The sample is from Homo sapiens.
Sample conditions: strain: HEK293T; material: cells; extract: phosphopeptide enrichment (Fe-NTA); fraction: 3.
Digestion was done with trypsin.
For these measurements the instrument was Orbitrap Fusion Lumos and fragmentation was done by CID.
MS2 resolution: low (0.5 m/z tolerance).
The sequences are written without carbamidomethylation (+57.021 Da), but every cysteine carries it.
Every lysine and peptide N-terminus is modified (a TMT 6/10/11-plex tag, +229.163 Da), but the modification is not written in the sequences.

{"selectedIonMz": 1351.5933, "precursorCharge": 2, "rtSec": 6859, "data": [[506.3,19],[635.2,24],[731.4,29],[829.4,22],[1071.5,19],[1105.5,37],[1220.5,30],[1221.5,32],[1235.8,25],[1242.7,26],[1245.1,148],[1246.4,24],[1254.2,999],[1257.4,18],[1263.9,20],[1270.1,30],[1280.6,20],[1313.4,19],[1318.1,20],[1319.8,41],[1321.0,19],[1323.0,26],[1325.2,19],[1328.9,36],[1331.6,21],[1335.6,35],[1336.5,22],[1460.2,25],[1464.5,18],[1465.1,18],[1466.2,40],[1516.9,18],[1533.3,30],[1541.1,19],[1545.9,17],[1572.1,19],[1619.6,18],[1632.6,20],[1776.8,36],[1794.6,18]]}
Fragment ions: 506.3 y4, 635.2 y5, 731.4 b5-H3PO4, 1071.5 b7, 1105.5 y9, 1221.5 b8-NH3, 1335.6 y11, 1336.5 y11 13C
Best candidate: FLGS[Phospho]DLES[Phospho]EDDEELVEAFLR
Chance of being right: 90%
PTMs: phosphorylation on S4 and phosphorylation on S8
Molecular formula: C109[13C]4H175N24[15N]O47P2
Calculated monoisotopic mass: 2701.1652 Da
Precursor mass error: +2.5 ppm
Protein: Coiled-coil domain-containing protein 8 (CCDC8, Q9H0W5)
Taxon: Homo sapiens
Neutral mass: 2701.172 Da
Residues whose order the peaks leave open: F1-E7, S8-E9, E12-V15, A17-R20